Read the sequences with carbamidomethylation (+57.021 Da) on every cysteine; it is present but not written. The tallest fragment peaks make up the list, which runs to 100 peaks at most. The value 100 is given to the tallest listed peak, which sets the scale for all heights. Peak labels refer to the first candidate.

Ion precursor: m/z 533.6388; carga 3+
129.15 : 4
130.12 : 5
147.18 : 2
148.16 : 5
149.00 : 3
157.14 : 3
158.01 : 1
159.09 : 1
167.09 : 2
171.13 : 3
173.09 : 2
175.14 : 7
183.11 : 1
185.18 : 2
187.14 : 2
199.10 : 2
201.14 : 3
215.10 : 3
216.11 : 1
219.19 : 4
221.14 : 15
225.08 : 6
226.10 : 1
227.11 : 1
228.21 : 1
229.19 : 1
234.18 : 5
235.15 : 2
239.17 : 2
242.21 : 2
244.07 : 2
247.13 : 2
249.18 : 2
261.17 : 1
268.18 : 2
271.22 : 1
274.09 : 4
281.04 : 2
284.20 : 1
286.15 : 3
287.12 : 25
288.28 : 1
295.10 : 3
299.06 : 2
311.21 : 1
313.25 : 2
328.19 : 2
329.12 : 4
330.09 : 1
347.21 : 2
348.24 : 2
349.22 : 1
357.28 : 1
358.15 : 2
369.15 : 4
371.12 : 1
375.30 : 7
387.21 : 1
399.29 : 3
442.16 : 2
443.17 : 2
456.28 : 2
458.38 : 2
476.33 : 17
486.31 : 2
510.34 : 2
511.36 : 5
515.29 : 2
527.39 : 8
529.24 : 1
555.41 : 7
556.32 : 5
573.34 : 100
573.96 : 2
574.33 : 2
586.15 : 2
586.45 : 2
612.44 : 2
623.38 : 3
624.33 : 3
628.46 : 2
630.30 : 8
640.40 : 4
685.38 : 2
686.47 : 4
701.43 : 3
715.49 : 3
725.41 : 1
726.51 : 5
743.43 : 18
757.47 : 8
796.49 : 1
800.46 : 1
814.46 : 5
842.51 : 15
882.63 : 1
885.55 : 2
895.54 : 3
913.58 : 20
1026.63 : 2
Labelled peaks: 157.14 is y1-H2O; 173.09 is b2; 175.14 is y1; 274.09 is b3; 287.12 is y5^2; 375.30 is y3; 476.33 is y4; 515.29 is b5; 555.41 is y5-H2O; 573.34 is y5; 630.30 is b6; 686.47 is y6; 743.43 is b7; 757.47 is y7; 842.51 is b8; 895.54 is b9-H2O; 913.58 is b9
Best candidate: DGTLKDIVAIPTSIR
How sure: very strong
PTMs: none
Theoretical neutral mass: 1597.9039 Da
Precursor error: -5.8 ppm
Backbone bonds with an ion: 11 of 14
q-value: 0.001
Protein match: ribose-5-phosphate isomerase (AB1Y20_023085, A0AB34JFN7)
Position in protein: 83-97
Taxon: Prymnesium parvum
Precursor neutral mass: 1597.895 Da

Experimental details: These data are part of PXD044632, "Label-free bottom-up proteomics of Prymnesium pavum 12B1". Sampled organism(s): Prymnesium parvum. Sample conditions: strain: 12B1; material: lyophilized cell pellet; extract: tryptic peptides (urea/SDS lysate). Digest: trypsin. Spectra were acquired by HCD fragmentation; the instrument was Orbitrap Fusion. The fragment scans are low resolution (about ±0.5 m/z).